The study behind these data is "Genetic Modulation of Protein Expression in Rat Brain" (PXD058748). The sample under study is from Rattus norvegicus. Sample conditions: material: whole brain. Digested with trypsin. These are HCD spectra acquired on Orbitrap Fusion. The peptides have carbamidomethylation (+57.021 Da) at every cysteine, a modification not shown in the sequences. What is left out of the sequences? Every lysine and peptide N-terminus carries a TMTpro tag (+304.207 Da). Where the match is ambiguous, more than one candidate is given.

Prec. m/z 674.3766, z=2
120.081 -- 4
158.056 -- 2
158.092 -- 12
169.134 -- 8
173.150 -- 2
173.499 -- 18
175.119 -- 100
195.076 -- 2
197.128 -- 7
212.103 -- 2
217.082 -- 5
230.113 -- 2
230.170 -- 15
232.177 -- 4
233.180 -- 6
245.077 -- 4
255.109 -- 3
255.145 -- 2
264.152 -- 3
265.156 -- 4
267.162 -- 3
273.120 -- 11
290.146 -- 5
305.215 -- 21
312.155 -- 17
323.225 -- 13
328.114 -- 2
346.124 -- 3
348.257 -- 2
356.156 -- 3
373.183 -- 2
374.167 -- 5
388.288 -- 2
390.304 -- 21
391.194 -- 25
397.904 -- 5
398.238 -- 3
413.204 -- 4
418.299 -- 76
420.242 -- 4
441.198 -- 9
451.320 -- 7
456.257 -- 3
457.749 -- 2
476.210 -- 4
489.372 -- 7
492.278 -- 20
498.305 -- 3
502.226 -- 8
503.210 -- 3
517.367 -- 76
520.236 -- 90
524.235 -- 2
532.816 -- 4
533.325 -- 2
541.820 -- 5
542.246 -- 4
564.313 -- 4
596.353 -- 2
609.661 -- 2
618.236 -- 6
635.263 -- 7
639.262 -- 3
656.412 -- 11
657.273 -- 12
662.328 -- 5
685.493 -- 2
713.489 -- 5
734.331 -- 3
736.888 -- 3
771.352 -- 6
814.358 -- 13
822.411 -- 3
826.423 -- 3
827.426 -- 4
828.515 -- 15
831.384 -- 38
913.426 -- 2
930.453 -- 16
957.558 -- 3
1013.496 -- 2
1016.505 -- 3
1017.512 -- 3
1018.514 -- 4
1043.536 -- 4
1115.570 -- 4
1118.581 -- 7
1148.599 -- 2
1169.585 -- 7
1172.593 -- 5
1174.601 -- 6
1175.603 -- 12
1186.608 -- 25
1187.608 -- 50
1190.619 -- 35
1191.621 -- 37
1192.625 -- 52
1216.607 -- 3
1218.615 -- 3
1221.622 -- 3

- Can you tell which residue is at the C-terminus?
  R, arginine.

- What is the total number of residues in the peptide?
  Residues: 9.

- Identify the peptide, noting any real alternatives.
  #1 LVPVDETDR (confidence 0.99)

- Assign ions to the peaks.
  158.092 y1-NH3; 169.134 int(VP-CO); 175.119 y1; 197.128 int(VP); 217.082 int(TD); 245.077 int(DE); 273.120 y2-NH3; 290.146 y2; 305.215 cleaved tag; 312.155 int(PVD); 328.114 int(DET-H2O); 346.124 int(DET); 373.183 y3-H2O; 374.167 y3-NH3; 390.304 a1; 391.194 y3; 418.299 b1; 441.198 int(PVDE); 489.372 a2; 502.226 y4-H2O; 503.210 y4-NH3; 517.367 b2; 520.236 y4; 542.246 int(PVDET); 618.236 y5-NH3; 635.263 y5; 657.273 int(PVDETD); 685.493 a4; 713.489 b4; 734.331 y6; 814.358 y7-NH3; 828.515 b5; 831.384 y7; 913.426 y8-NH3; 930.453 y8; 957.558 b6

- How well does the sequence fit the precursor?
  Theory gives m/z 674.3756; the error is then +1.5 ppm.

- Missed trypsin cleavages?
  No site was missed.

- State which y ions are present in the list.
  y1, y2, y3, y4, y5, y6, y7 and y8.